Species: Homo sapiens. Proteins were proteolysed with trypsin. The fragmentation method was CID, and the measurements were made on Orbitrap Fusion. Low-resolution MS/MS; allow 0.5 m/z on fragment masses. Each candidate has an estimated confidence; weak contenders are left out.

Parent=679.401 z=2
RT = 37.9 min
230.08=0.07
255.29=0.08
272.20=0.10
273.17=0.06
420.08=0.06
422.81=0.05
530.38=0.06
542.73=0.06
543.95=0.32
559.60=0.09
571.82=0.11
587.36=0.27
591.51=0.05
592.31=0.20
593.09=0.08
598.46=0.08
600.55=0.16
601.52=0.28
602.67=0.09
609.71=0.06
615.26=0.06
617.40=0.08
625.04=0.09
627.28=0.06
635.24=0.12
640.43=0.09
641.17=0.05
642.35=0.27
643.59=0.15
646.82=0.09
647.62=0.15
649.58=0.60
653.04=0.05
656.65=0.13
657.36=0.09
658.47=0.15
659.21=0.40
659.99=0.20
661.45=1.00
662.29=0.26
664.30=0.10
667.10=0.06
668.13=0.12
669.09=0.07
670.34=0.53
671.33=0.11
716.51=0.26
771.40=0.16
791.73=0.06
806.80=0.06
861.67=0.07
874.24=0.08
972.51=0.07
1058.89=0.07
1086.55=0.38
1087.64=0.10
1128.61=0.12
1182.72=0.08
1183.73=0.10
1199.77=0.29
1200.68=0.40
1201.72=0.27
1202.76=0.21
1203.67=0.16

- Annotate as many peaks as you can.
  272.20 -> y2, 422.81 -> b4^2, 543.95 -> b7^2, 559.60 -> a1, 587.36 -> b1, 642.35 -> y7, 670.34 -> parent-18^2, 716.51 -> b2, 771.40 -> y8, 972.51 -> b6, 1086.55 -> b7, 1087.64 -> b7 M+1, 1183.73 -> b8

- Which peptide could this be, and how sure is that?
  * (tmt)-K(tmt)EGAAGNPR 0.98

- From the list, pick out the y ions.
  y2, y7 and y8.

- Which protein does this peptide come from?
  Adaptin ear-binding coat-associated protein 2 (NECAP2, Q9NVZ3), residues 168 to 176.